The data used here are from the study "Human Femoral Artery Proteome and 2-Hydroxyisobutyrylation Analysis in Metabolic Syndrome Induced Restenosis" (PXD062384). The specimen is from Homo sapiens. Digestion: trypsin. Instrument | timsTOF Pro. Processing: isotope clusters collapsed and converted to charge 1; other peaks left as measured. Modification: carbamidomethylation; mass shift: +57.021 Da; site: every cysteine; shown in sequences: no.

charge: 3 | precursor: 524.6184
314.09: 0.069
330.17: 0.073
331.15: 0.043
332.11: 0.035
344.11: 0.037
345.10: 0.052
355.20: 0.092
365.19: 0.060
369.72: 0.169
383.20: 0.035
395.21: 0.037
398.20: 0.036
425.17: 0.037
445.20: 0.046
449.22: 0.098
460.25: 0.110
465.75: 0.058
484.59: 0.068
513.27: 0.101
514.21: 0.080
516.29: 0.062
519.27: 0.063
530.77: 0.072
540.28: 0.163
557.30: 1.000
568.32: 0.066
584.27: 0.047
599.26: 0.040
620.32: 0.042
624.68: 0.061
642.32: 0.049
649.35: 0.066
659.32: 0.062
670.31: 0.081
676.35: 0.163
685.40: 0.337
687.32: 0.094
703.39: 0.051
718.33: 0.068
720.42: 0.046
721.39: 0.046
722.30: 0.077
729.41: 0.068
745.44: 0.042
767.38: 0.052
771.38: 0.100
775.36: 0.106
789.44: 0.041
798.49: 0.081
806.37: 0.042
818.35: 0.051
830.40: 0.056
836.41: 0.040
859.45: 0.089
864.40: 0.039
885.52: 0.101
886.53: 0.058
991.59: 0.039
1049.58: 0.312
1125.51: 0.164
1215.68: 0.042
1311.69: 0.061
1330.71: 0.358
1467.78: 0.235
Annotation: {"460.25": "y4", "557.30": "y5", "685.40": "y6", "798.49": "y7", "885.52": "y8", "687.32": "b6", "540.28": "y5-NH3", "1311.69": "y12-H2O", "670.31": "b6-NH3", "330.17": "int(TDI)", "332.11": "int(DTD)", "355.20": "int(KPE)", "383.20": "int(PEGV)"}
ID: NKDTDISIKPEGVR
Reliability: fairly confident, 90%
Lower-ranked matches: nothing close
Molecular formula: C66H114N20O24 | Calculated monoisotopic mass: 1570.8315 Da | Error: +1.2 ppm | Cleavages seen: 5 of 13 | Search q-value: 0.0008 | Source protein: Reticulon-1 (RTN1, Q16799) | Location: 224-237 | Residues whose order the peaks leave open: N1-I6, E11-R14